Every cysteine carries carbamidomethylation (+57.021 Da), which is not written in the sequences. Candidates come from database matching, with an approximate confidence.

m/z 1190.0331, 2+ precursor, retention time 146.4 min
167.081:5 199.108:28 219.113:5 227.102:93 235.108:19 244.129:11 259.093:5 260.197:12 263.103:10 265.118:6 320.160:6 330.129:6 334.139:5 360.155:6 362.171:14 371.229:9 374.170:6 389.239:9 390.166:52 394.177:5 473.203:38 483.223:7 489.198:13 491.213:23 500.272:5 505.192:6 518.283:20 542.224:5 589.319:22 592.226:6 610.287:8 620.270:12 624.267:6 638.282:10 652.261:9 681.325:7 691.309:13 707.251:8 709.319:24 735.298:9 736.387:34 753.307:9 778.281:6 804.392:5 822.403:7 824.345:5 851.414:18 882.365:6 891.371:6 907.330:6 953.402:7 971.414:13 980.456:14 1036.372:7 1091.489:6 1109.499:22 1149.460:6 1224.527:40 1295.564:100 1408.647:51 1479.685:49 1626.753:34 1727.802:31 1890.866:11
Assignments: 260.197 = y2, 389.239 = y3, 518.283 = y4, 589.319 = y5, 736.387 = y6, 851.414 = y7, 980.456 = y8, 1109.499 = y9, 1224.527 = y10, 1295.564 = y11, 1408.647 = y12, 1479.685 = y13, 1626.753 = y14, 1727.802 = y15, 1890.866 = y16, 263.103 = b2, 360.155 = b3, 489.198 = b4, 652.261 = b5, 753.307 = b6, 971.414 = b8, 371.229 = y3-H2O, 500.272 = y4-H2O, 1091.489 = y9-H2O, 735.298 = b6-H2O, 882.365 = b7-H2O, 953.402 = b8-H2O, 235.108 = a2, 624.267 = a5, 199.108 = internal PE-CO, 219.113 = internal FA, 227.102 = internal PE, 259.093 = internal EE, 265.118 = internal YT, 320.160 = internal TFA, 330.129 = internal AEE, 334.139 = internal DFA, 374.170 = internal FPE, 390.166 = internal PEY, 483.223 = internal YTFA, 491.213 = internal PEYT, 638.282 = internal PEYTF, 709.319 = internal PEYTFA
Best hit: DFPEYTFAIADEEDFAEELK, 0.99
PTMs: none
Molecular formula: C109H151N21O39
Calculated mass: 2378.0478 Da
Mass error: +1.6 ppm
Share of listed intensity explained: 82%
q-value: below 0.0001
Measured neutral mass: 2378.052 Da

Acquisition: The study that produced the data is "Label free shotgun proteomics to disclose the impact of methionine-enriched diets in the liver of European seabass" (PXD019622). The sample was sourced from Dicentrarchus labrax. Digested with trypsin. The measurements were made on Q Exactive.